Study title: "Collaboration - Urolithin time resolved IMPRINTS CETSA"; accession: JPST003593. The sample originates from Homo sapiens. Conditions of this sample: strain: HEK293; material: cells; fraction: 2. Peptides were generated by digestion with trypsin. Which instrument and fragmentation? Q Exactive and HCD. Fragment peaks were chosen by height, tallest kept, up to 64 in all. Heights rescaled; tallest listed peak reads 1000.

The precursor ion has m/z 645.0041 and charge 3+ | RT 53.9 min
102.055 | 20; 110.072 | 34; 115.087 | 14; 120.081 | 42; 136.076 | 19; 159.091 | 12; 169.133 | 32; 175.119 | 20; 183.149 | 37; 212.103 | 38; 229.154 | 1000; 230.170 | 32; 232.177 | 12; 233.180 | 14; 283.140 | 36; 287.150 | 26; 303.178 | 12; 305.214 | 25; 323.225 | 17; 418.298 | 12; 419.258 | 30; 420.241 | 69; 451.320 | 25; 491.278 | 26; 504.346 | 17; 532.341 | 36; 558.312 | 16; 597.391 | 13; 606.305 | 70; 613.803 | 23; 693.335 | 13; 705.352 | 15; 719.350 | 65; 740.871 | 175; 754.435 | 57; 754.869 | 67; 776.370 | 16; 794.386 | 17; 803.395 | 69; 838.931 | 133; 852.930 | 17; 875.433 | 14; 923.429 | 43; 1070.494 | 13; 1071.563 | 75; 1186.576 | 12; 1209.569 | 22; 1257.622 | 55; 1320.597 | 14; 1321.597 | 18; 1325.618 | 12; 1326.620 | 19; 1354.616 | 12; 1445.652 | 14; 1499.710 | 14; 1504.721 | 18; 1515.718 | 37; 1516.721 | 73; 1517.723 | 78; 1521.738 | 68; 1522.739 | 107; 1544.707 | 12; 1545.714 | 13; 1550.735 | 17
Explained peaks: 229.15 = y2, 606.31 = b3, 420.24 = b1, 803.40 = b12++, 754.87 = b11++, 719.35 = b10++, 923.43 = b6, 120.08 = immonium F, 212.10 = int PN, 283.14 = int PNA, 491.28 = b2, 305.21 = tag ion, 613.80 = b8++, 1209.57 = b8-NH3, 102.06 = immonium E, 852.93 = b13++, 794.39 = b5, 776.37 = b5-H2O, 693.34 = b4, 1070.49 = b7
Best hit: (+304.21)-DADSTEFRPNAPVPL
Certainty: 99%
PTMs: a TMTpro tag on the N-terminus
Theoretical neutral mass: 1931.9913 Da
Precursor mass error: -0.5 ppm
Bond coverage: 12 of 14
Source protein: CTP synthase 2 (CTPS2, Q9NRF8)
Organism: Homo sapiens
Observed mass: 1931.990 Da
Peptide ends: one end was not made by the enzyme
Residues the ladder does not order: P9-N10, P14-L15